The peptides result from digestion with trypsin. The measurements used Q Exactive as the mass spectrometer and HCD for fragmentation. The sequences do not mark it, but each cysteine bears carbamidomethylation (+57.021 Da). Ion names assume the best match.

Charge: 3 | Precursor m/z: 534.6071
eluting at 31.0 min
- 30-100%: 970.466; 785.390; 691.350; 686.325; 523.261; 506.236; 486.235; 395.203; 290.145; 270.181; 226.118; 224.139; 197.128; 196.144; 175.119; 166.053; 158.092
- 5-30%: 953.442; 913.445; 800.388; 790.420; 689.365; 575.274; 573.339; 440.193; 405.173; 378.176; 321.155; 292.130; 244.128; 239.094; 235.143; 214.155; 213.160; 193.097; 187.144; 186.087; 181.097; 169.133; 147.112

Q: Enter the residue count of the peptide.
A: Number of residues: 13.

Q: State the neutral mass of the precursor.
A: The neutral mass is 1600.799 Da, from (m/z − 1.00728) × 3.

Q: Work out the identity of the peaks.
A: y(1) +R at 175.119, y(3) +GY at 395.203, y(4) +Q at 523.261, y(5) +Y at 686.325, y(6) +V at 785.390, y(7) +Q at 913.445, y(8) +G at 970.466, b(6) at 689.365, y(1)-NH3 at 158.092, y(2)-NH3 at 321.155, y(3)-NH3 at 378.176, y(4)-NH3 at 506.236, y(8)-NH3 at 953.442, b(2)-H2O at 224.139, b(4)-H2O at 486.235, b(7)-NH3 at 800.388, a(2) at 214.155, internal GQ at 186.087, internal DK at 244.128, internal YQ at 292.130

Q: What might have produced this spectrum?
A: QLFDKGQVYQGYR
ID confidence: confident

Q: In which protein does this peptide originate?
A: Isoleucine--tRNA ligase, cytoplasmic (MMYC01_202023, A0A175WCW8), residues 159 to 171.